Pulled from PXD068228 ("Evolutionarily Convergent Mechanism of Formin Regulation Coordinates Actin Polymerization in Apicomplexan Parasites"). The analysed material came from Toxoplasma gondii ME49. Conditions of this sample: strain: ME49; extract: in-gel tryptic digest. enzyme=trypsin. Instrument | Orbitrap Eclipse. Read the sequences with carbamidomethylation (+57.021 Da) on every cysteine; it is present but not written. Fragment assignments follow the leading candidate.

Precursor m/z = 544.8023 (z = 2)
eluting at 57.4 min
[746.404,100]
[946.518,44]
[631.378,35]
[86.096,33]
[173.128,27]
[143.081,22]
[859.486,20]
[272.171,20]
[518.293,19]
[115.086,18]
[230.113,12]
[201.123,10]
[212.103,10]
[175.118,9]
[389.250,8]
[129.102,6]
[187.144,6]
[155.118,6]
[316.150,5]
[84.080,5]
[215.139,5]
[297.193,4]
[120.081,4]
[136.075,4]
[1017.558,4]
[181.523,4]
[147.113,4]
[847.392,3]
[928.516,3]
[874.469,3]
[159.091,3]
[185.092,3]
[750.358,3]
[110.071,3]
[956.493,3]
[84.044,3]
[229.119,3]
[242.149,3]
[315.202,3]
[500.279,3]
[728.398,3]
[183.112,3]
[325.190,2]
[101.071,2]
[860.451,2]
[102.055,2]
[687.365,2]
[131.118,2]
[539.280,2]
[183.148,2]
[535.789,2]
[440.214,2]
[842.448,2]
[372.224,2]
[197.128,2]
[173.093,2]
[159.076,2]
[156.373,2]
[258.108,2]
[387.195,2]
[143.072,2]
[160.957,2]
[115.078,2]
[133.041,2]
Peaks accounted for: 175.118 [y1 +R]; 389.250 [y3 +TL]; 518.293 [y4 +E]; 631.378 [y5 +I]; 746.404 [y6 +D]; 859.486 [y7 +I]; 946.518 [y8 +S]; 1017.558 [y9 +A]; 143.081 [b2 +AA]; 230.113 [b3 +S]; 372.224 [y3-NH3]; 500.279 [y4-H2O]; 728.398 [y6-H2O]; 928.516 [y8-H2O]; 212.103 [b3-H2O]; 325.190 [b4-H2O]; 440.214 [b5-H2O]; 115.086 [a2]; 535.789 [precursor-H2O^2]; 159.076 [internal AS]; 173.128 [internal SI-CO]; 183.112 [internal SI-H2O]; 187.144 [internal TL-CO]; 197.128 [internal TL-H2O]; 201.123 [internal SI]; 215.139 [internal TL]; 229.119 [internal ID]; 316.150 [internal SID]; 84.044 [imm(E-H2O)]; 86.096 [imm(L/I)]; 102.055 [imm(E)]
Candidate sequences:
  AASIDIETLR, confident
PTMs: none | Molecular formula: C46H81N13O17 | Monoisotopic mass: 1087.5873 Da | Error: +2.5 ppm | Explained intensity: 79% | Taxon: Toxoplasma gondii | Neutral mass: 1087.590 Da | Order not fixed by the main ion series: T8-L9